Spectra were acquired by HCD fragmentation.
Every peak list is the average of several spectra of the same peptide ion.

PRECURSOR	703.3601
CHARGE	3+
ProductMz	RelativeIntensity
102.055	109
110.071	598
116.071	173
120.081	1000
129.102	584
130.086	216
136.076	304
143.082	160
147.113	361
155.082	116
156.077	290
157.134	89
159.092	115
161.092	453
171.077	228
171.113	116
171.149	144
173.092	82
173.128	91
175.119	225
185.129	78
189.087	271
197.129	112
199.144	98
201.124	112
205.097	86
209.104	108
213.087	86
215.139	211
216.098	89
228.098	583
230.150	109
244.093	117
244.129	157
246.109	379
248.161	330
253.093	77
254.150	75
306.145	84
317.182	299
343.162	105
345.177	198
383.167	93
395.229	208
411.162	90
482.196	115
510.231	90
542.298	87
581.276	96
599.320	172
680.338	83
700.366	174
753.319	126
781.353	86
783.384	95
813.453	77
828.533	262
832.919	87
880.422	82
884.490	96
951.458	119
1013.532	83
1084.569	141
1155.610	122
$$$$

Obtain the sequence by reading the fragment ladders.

Charge 3+ and m/z 703.3601 put the neutral mass of the precursor at 2107.058 Da.

Here is the y series, read from the C-terminus and starting from water plus a proton (19.018):
y1 147.113: +128.095 = K
y2 248.161: +101.048 = T
y3 395.229: +147.068 = F
y4 542.298: +147.069 = F
y5 599.320: +57.022 = G
y6 700.366: +101.046 = T
y7 813.453: +113.087 = L/I
y8 884.490: +71.037 = A
y9 1013.532: +129.042 = E
y10 1084.569: +71.037 = A
y11 1155.610: +71.041 = A
From the last y ion to the intact peptide (MH+): 952.46 = residues not identified by this step

b ladder from the N-terminus, baseline proton = 1.007:
b2 189.087: +188.080 = possibly G + M, or S + T
b3 246.109: +57.022 = G
b4 345.177: +99.068 = V

Across the two ladders, b 345.177 to the complement of y 1155.610: 608.29 = residues not identified by this step

These steps get as far as [gap 188.080]GV[gap 608.29]AAEALTGFFTK, leaving the gaps open. L stands for leucine or isoleucine, which have the same mass.

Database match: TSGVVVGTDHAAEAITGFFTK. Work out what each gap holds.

- TS: calculated 188.080, observed 188.080
- VVGTDH: calculated 608.292, observed 608.29
Its calculated mass is 2107.059 Da, and the precursor gives 2107.058.

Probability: 99%
Fragment assignments:
- Imm-E, 102.055
- Imm-H, 110.071
- y2-NH3++, 116.071
- Imm-F, 120.081
- y1-H2O, 129.102
- y1-NH3, 130.086
- int(AA), 143.082
- y1, 147.113
- int(AI-CO), 157.134
- a2, 161.092
- b2-H2O, 171.077
- int(VV-CO), 171.149
- int(AI), 185.129
- b2, 189.087
- int(IT-H2O), 197.129
- int(VV), 199.144
- int(GF), 205.097
- int(HA), 209.104
- int(IT), 215.139
- b3-H2O, 228.098
- y2-H2O, 230.150
- int(SGV), 244.129
- b3, 246.109
- y2, 248.161
- int(DH), 253.093
- int(TGF), 306.145
- a4, 317.182
- int(AAEA), 343.162
- b4, 345.177
- y3, 395.229
- int(GTDH), 411.162
- y4, 542.298
- y5, 599.320
- y6, 700.366
- y15++, 783.384
- y7, 813.453
- y16++, 832.919
- y8, 884.490
- y9, 1013.532
- y10, 1084.569
- y11, 1155.610